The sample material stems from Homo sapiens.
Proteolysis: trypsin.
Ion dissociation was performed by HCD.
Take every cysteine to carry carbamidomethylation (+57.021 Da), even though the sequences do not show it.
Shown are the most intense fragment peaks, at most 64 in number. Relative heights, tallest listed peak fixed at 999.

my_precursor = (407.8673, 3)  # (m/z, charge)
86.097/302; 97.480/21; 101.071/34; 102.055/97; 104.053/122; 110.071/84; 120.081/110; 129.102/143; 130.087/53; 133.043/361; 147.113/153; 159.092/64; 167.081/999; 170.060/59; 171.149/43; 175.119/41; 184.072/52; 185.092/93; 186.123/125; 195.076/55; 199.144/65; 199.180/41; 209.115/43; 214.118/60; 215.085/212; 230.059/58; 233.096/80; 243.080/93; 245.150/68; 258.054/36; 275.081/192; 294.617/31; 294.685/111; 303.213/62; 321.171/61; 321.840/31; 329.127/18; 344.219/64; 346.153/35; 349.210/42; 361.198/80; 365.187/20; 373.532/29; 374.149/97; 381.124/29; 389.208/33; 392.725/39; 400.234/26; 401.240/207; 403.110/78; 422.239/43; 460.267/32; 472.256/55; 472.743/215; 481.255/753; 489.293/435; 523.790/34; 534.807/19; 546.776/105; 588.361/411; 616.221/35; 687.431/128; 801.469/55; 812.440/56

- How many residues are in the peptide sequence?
  Residues: 9.

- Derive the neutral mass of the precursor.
  1220.580 Da. Working: subtract the proton mass 1.00728 from the m/z, then multiply by 3.

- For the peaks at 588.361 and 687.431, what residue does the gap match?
  The residue mass of valine (V) is 99.068, which matches the gap of 99.070.

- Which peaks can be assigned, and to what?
  481.255 [y7++] | 489.293 [y3] | 588.361 [y4] | 133.043 [Imm-C(cam)] | 472.743 [y7-NH3++] | 401.240 [y6++] | 275.081 [internal CN] | 147.113 [y1] | 129.102 [y1-H2O] | 687.431 [y5] | 186.123 [internal NV-CO] | 104.053 [Imm-M] | 294.685 [y4++] | 546.776 [y8++] | 102.055 [a1] | 374.149 [internal CNV] | 243.080 [b2-H2O] | 233.096 [a2] | 403.110 [b3-H2O] | 245.150 [y3++] | 199.144 [internal VV] | 344.219 [y5++] | 159.092 [Imm-W] | 303.213 [y2] | 321.171 [y7+++] | 214.118 [internal NV] | 801.469 [y6] | 130.087 [y1-NH3] | 171.149 [internal VV-CO] | 392.725 [y6-NH3++] | 616.221 [b5-H2O]

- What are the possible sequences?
  EMCNVVWRK [confident]